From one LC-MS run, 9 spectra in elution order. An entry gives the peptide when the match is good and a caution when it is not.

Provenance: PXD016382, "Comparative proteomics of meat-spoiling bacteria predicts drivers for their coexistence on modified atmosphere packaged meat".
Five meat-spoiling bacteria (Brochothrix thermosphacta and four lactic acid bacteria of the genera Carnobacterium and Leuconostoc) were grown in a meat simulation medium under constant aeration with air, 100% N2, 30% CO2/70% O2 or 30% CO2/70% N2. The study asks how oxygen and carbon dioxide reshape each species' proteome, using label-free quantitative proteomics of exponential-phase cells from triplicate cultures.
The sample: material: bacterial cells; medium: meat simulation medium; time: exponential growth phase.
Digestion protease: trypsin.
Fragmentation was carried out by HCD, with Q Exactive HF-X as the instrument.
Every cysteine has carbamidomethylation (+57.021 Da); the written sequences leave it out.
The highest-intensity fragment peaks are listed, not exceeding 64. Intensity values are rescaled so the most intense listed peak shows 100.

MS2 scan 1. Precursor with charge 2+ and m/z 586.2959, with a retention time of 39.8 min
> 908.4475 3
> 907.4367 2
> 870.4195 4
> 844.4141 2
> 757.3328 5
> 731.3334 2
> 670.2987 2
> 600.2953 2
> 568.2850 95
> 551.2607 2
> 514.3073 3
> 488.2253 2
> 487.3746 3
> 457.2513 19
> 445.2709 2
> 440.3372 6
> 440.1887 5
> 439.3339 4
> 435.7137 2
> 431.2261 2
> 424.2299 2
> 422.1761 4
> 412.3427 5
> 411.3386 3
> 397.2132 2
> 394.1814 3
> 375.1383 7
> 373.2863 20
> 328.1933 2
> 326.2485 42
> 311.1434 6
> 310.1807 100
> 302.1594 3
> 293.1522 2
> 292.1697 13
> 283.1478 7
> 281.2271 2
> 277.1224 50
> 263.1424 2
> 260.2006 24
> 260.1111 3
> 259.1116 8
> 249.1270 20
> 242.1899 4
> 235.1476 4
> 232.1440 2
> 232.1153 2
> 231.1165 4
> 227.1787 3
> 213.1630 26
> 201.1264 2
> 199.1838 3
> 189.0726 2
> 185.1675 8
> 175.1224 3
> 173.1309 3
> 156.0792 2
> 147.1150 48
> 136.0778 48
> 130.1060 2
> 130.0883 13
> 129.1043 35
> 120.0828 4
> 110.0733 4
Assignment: YFLMGDNRR [0.85]
Elemental formula: C51H78N16O14S
Calculated mass: 1170.5604 Da
Mass error: +14.4 ppm
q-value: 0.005
Neutral mass: 1170.577 Da
Annotated peaks: 175.1224: y1; 445.2709: y3; 431.2261: y7++; 311.1434: b2; 424.2299: b3; 600.2953: y5-NH3; 731.3334: y6-NH3; 844.4141: y7-NH3; 283.1478: a2; 120.0828: F immonium; 136.0778: Y immonium

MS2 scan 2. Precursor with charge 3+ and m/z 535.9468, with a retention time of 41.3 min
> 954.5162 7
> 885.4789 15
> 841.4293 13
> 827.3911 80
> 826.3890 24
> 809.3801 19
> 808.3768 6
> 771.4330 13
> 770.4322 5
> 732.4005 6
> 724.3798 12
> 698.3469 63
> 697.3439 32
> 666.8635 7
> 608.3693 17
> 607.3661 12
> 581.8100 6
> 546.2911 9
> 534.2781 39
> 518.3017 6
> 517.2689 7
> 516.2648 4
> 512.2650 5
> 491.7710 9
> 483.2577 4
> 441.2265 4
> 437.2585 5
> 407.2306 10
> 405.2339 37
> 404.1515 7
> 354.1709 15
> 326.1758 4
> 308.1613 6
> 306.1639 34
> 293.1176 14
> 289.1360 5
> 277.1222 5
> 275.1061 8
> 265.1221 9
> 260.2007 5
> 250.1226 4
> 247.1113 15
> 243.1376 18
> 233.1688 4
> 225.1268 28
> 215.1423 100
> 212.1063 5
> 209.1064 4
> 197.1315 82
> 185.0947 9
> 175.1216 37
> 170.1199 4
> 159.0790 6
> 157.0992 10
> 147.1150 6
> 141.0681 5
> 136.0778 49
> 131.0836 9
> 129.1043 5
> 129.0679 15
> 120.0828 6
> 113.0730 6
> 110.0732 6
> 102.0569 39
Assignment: GTDGLAHISELAHER [0.90]
Elemental formula: C67H108N22O24
Calculated mass: 1604.7907 Da
Mass error: +17.3 ppm
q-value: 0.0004
Neutral mass: 1604.819 Da
Annotated peaks: 175.1216: y1; 441.2265: y3; 512.2650: y4; 841.4293: y7; 954.5162: y8; 546.2911: y9++; 581.8100: y10++; 666.8635: y12++; 724.3798: y13++; 483.2577: y13+++; 159.0790: b2; 141.0681: b2-H2O; 131.0836: a2; 102.0569: E immonium; 110.0732: H immonium

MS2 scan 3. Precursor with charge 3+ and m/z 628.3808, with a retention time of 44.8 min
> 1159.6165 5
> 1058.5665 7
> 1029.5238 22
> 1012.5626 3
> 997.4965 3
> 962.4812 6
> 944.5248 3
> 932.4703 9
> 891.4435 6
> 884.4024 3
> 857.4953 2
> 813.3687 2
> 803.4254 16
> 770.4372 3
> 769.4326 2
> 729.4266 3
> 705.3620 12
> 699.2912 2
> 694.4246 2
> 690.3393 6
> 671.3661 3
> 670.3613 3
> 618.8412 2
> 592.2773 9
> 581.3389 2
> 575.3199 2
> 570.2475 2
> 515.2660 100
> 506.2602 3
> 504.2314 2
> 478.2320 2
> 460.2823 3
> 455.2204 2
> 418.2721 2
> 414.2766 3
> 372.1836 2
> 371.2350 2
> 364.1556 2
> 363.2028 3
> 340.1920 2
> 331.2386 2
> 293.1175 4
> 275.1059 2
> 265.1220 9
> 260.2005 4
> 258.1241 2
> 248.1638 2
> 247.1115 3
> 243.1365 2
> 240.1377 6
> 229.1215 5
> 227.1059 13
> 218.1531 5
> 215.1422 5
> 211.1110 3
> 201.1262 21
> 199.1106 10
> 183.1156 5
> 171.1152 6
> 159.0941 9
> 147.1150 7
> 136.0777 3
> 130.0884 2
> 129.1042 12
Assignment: KNVVVEKPIFPTAAELK [0.60]; alternatively ITRNHTATHLLHRALK picked at isotope +1 [0.10]
Neutral mass: 1882.121 Da
Annotated peaks (first sequence): 147.1150: y1; 260.2005: y2; 460.2823: y4; 729.4266: y7; 130.0884: y1-NH3; 371.2350: y3-H2O

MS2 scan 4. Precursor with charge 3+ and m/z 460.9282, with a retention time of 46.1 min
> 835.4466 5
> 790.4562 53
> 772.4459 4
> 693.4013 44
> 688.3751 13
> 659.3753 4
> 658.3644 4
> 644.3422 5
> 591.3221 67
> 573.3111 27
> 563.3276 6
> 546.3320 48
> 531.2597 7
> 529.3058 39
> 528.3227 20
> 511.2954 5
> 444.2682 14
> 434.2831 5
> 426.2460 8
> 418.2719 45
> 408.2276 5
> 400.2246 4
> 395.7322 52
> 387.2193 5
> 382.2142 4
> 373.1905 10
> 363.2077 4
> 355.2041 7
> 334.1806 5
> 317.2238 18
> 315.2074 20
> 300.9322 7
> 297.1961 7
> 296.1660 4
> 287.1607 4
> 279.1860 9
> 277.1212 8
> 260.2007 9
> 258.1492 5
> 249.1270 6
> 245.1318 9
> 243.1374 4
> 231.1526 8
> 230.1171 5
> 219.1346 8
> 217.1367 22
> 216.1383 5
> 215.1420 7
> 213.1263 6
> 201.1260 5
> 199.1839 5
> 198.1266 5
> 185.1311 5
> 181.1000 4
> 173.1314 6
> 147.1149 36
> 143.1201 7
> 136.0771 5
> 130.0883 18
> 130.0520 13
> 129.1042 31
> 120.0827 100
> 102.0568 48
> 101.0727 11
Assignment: KSVFEPFQTGIK [0.99]
Elemental formula: C65H101N15O18
Calculated mass: 1379.7449 Da
Mass error: +12.9 ppm
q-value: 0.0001
Neutral mass: 1379.763 Da
Annotated peaks: 147.1149: y1; 260.2007: y2; 317.2238: y3; 418.2719: y4; 546.3320: y5; 693.4013: y6; 790.4562: y7; 395.7322: y7++; 216.1383: b2; 315.2074: b3; 591.3221: b5; 296.1660: b5++; 688.3751: b6; 835.4466: b7; 129.1042: y1-H2O; 130.0883: y1-NH3; 201.1260: y4-NH3++; 528.3227: y5-H2O; 529.3058: y5-NH3; 772.4459: y7-H2O; 387.2193: y7-NH3++; 198.1266: b2-H2O; 297.1961: b3-H2O; 444.2682: b4-H2O; 573.3111: b5-H2O; 287.1607: b5-H2O++; 563.3276: a5; 217.1367: int. PF-CO; 230.1171: int. QT; 245.1318: int. PF; 249.1270: int. FE-CO; 277.1212: int. FE; 334.1806: int. SVF; 373.1905: int. PFQ; 400.2246: int. QTGI; 531.2597: int. PFQTG; 101.0727: Q immonium; 102.0568: E immonium; 120.0827: F immonium

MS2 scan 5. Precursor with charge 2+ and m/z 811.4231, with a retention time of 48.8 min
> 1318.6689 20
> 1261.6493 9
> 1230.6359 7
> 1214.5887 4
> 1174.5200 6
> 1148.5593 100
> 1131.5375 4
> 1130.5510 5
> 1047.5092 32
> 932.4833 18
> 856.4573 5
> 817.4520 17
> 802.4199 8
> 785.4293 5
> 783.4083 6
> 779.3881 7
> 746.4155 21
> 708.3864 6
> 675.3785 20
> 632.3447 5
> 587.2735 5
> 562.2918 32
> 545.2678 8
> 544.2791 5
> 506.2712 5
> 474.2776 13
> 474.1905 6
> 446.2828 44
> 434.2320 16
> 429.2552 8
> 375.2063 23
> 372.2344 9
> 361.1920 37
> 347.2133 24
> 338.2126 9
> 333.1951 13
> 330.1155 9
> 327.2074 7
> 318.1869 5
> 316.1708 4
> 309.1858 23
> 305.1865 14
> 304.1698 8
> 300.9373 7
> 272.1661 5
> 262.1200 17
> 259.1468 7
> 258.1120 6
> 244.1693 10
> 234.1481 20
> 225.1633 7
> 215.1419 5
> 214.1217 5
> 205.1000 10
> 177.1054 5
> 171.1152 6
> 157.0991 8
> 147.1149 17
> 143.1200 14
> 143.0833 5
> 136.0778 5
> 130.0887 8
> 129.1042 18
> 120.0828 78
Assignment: VGFGITDDAAIQEASK [0.99]
Elemental formula: C70H112N18O26
Calculated mass: 1620.7995 Da
Mass error: +19.8 ppm
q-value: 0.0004
Neutral mass: 1620.832 Da
Annotated peaks: 147.1149: y1; 234.1481: y2; 305.1865: y3; 434.2320: y4; 562.2918: y5; 675.3785: y6; 746.4155: y7; 817.4520: y8; 932.4833: y9; 1047.5092: y10; 1148.5593: y11; 1261.6493: y12; 1318.6689: y13; 157.0991: b2; 304.1698: b3; 361.1920: b4; 474.2776: b5; 130.0887: y1-NH3; 544.2791: y5-H2O; 545.2678: y5-NH3; 1130.5510: y11-H2O; 1131.5375: y11-NH3; 129.1042: a2; 333.1951: a4; 446.2828: a5; 802.4199: precursor-H2O++; 143.0833: int. AA; 143.1200: int. GI-CO; 171.1152: int. GI; 177.1054: int. GF-CO; 205.1000: int. GF; 215.1419: int. IT; 258.1120: int. QE; 262.1200: int. GFG; 272.1661: int. GIT; 318.1869: int. FGI; 375.2063: int. GFGI; 120.0828: F immonium

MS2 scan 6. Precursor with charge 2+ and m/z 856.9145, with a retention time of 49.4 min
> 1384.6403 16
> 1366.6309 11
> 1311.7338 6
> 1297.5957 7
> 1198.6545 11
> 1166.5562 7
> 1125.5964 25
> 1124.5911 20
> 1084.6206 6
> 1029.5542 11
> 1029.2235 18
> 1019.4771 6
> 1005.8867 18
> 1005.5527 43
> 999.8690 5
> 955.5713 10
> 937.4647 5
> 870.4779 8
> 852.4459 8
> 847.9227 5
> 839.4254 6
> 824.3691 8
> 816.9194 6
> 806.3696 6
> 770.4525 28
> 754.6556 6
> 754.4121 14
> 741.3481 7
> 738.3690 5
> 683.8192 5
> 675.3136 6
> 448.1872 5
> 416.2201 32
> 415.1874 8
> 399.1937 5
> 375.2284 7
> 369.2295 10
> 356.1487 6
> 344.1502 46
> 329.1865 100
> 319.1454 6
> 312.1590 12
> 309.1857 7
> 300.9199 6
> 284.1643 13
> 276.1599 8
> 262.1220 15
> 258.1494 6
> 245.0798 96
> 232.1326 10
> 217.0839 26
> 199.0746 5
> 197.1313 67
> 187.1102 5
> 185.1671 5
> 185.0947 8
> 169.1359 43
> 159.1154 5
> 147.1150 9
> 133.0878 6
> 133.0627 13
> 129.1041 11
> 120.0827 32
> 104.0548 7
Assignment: FNGELNKTDFMSPVN [0.99]
Elemental formula: C75H113N19O25S
Calculated mass: 1711.7876 Da
Mass error: +15.7 ppm
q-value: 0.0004
Neutral mass: 1711.814 Da
Annotated peaks: 133.0627: y1; 232.1326: y2; 329.1865: y3; 416.2201: y4; 262.1220: b2; 319.1454: b3; 448.1872: b4; 675.3136: b6; 1166.5562: b10; 1297.5957: b11; 1384.6403: b12; 741.3481: b13++; 312.1590: y3-NH3; 399.1937: y4-NH3; 1366.6309: b12-H2O; 683.8192: b12-H2O++; 284.1643: int. SPV; 104.0548: M immonium; 120.0827: F immonium

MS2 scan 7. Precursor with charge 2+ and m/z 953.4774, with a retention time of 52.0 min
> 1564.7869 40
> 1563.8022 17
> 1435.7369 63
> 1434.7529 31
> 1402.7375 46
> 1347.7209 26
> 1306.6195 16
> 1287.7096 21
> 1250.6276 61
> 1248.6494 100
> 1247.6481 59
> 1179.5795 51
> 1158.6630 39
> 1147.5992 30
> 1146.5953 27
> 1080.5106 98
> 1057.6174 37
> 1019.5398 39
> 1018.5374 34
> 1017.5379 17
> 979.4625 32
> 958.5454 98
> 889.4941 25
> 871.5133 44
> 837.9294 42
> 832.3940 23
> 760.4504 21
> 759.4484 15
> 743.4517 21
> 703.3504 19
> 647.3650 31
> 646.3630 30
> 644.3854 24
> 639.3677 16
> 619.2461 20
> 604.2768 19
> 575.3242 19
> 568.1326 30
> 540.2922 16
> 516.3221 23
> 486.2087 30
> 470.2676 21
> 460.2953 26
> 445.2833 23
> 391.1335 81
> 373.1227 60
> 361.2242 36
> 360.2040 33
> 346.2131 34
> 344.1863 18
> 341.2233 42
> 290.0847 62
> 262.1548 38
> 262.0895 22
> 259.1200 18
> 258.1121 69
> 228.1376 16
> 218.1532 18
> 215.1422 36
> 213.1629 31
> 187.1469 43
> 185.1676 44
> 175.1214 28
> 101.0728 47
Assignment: CETIDETVSGAVQAVQAK [0.99]
Elemental formula: C78H132N22O31S
Calculated mass: 1904.9150 Da
Mass error: +13.3 ppm
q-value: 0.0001
Neutral mass: 1904.940 Da
Annotated peaks: 218.1532: y2; 346.2131: y3; 445.2833: y4; 516.3221: y5; 644.3854: y6; 743.4517: y7; 871.5133: y9; 958.5454: y10; 1057.6174: y11; 1158.6630: y12; 1287.7096: y13; 1402.7375: y14; 290.0847: b2; 391.1335: b3; 619.2461: b5; 373.1227: b3-H2O; 486.2087: b4-H2O; 262.0895: a2; 228.1376: int. GAV; 101.0728: Q immonium
Another precursor seems to contribute: TLEEGQAVTFEVEDGQR (2+), giving 175.1214: y1; 215.1422: b2; 344.1863: b3; 360.2040: y3; 604.2768: y5; 703.3504: y6; 832.3940: y7; 979.4625: y8; 1080.5106: y9; 1179.5795: y10; 1250.6276: y11

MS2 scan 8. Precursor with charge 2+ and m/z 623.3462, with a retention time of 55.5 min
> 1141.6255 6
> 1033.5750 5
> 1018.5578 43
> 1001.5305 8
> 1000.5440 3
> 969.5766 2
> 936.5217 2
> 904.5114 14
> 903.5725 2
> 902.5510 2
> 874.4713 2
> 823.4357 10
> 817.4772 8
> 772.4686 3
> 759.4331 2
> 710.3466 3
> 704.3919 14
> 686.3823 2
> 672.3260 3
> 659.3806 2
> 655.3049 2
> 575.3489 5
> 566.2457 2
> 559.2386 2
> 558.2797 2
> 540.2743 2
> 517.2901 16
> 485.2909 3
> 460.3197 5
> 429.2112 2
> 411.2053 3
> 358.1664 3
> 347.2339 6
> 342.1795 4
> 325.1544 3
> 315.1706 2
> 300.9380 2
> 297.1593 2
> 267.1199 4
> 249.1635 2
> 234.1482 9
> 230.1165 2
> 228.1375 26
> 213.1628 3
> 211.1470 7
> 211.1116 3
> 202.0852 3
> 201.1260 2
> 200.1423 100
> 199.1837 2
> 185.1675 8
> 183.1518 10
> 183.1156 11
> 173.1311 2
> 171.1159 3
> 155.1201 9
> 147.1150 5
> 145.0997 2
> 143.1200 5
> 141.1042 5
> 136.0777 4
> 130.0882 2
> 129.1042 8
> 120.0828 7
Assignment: NINSIEDLLSK [0.99]
Elemental formula: C53H92N14O20
Calculated mass: 1244.6612 Da
Mass error: +13.3 ppm
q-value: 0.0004
Neutral mass: 1244.678 Da
Annotated peaks: 147.1150: y1; 234.1482: y2; 347.2339: y3; 460.3197: y4; 575.3489: y5; 704.3919: y6; 817.4772: y7; 904.5114: y8; 1018.5578: y9; 228.1375: b2; 342.1795: b3; 429.2112: b4; 129.1042: y1-H2O; 130.0882: y1-NH3; 686.3823: y6-H2O; 1000.5440: y9-H2O; 1001.5305: y9-NH3; 211.1116: b2-NH3; 325.1544: b3-NH3; 411.2053: b4-H2O; 200.1423: a2; 173.1311: int. SI-CO; 183.1156: int. SI-H2O; 201.1260: int. SI; 202.0852: int. NS; 297.1593: int. INS-H2O; 315.1706: int. INS; 358.1664: int. IED

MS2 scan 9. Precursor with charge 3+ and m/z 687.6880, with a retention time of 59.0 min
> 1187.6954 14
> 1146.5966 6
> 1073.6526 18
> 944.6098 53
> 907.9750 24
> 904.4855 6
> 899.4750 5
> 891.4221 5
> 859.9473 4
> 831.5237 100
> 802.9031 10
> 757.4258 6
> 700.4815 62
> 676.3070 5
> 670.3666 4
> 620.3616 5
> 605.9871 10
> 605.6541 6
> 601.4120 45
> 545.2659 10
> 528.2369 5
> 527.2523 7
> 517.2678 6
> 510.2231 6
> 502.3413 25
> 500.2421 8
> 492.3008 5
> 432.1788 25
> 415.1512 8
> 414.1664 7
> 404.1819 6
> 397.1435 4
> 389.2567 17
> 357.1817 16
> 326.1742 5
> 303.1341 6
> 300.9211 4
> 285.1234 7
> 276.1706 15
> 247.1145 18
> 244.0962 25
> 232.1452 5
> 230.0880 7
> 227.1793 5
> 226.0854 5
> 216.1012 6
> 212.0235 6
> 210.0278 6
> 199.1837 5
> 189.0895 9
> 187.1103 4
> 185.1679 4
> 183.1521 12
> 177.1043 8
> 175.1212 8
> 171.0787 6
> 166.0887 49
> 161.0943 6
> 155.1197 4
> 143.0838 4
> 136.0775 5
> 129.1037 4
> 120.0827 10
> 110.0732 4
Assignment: VM[+15.9949]PIDETLNQFHQFLGR [0.90]
Elemental formula: C92H141N25O27S
Calculated mass: 2060.0149 Da
Mass error: +13.2 ppm
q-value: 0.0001
Neutral mass: 2060.042 Da
Annotated peaks: 175.1212: y1; 232.1452: y2; 492.3008: y4; 620.3616: y5; 757.4258: y6; 904.4855: y7; 1146.5966: y9; 802.9031: y13++; 907.9750: y15++; 605.6541: y15+++; 247.1145: b2; 110.0732: H immonium; 120.0827: F immonium; 605.9871: y15+++ iso1
Another precursor seems to contribute: STNELMVVLITR (2+), giving 189.0895: b2; 276.1706: y2; 303.1341: b3; 389.2567: y3; 432.1788: b4; 502.3413: y4; 545.2659: b5; 601.4120: y5; 676.3070: b6; 700.4815: y6; 831.5237: y7; 944.6098: y8; 1073.6526: y9; 1187.6954: y10